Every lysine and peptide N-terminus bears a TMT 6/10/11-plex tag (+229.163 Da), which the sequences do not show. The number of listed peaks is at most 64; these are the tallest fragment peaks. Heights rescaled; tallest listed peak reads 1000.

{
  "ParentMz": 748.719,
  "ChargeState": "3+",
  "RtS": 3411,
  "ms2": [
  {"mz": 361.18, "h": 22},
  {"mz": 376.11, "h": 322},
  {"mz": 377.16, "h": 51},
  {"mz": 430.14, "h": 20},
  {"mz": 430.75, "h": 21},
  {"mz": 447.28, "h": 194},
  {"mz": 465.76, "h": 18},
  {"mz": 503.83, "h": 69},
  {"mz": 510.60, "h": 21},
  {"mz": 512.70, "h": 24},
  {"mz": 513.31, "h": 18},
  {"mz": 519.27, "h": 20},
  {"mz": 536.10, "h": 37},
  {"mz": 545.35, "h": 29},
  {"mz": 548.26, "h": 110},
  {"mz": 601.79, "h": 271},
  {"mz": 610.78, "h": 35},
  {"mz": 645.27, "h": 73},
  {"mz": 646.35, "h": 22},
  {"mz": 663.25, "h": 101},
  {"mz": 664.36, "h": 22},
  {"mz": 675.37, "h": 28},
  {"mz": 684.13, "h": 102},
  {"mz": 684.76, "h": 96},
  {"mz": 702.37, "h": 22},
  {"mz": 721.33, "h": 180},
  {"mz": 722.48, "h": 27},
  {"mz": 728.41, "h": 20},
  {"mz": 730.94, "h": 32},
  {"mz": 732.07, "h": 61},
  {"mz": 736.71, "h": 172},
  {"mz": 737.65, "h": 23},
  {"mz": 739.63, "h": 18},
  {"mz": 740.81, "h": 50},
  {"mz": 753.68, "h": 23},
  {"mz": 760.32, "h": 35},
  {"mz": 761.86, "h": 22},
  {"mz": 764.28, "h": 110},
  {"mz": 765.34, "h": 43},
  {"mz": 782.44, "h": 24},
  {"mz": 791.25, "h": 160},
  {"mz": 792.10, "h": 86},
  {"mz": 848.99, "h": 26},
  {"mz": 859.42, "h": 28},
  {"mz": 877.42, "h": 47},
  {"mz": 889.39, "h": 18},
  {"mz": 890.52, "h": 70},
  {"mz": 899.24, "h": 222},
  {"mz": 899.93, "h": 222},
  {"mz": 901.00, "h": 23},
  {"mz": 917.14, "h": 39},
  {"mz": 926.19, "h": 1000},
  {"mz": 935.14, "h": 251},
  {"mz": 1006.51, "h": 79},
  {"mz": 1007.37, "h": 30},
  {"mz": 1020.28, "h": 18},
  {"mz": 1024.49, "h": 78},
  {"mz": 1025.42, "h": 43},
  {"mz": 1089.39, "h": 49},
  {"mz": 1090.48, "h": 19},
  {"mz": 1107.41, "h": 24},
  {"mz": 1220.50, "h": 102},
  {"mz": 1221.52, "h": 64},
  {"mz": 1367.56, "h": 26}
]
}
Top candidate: MSASDPN(+0.98)SSIFLTDTAK, 0.85
Modifications: deamidation on N7
Formula: C91[13C]8H160N20[15N]2O34S
Share of listed intensity explained: 77%
Backbone bonds with an ion: 12 of 16
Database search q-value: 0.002
Protein match: Tryptophan--tRNA ligase, cytoplasmic (WARS1, P23381)
Location: 350-366
Organism: Homo sapiens
Precursor neutral mass: 2243.135 Da
Residues the ladder does not order: S2-A3, S4-D5, P6-S8
Peak assignments:
m/z 376.11: y1
m/z 447.28: y2
m/z 548.26: y3
m/z 663.25: y4
m/z 764.28: y5
m/z 877.42: y6
m/z 1024.49: y7
m/z 512.70: y7++
m/z 361.18: b1
m/z 519.27: b3
m/z 721.33: b5
m/z 1020.28: b8
m/z 510.60: b8++
m/z 1107.41: b9
m/z 1220.50: b10
m/z 610.78: b10++
m/z 1367.56: b11
m/z 684.13: b11++
m/z 740.81: b12++
m/z 791.25: b13++
m/z 848.99: b14++
m/z 935.14: b16++
m/z 645.27: y4-H2O
m/z 859.42: y6-H2O
m/z 1006.51: y7-H2O
m/z 1089.39: b9-H2O
m/z 601.79: b10-H2O++
m/z 675.37: b11-H2O++
m/z 782.44: b13-H2O++
m/z 926.19: b16-H2O++
m/z 899.24: b15++ or y15++
m/z 377.16: y1 iso1
m/z 664.36: y4 iso1
m/z 722.48: b5 iso1
m/z 765.34: y5 iso1
m/z 1007.37: y7-H2O iso1
m/z 1025.42: y7 iso1
m/z 1090.48: b9-H2O iso1
m/z 1221.52: b10 iso1

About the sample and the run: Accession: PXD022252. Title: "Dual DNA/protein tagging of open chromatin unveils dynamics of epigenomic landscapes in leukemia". The sample under study is from Homo sapiens. Experimental condition: material: nuclear lysate; extract: streptavidin enrichment of biotin-tagged chromatin proteins. Enzymatic digestion was performed using trypsin. Fragment spectra were generated by CID and measured on LTQ Orbitrap. Fragment tolerance: 0.5 m/z.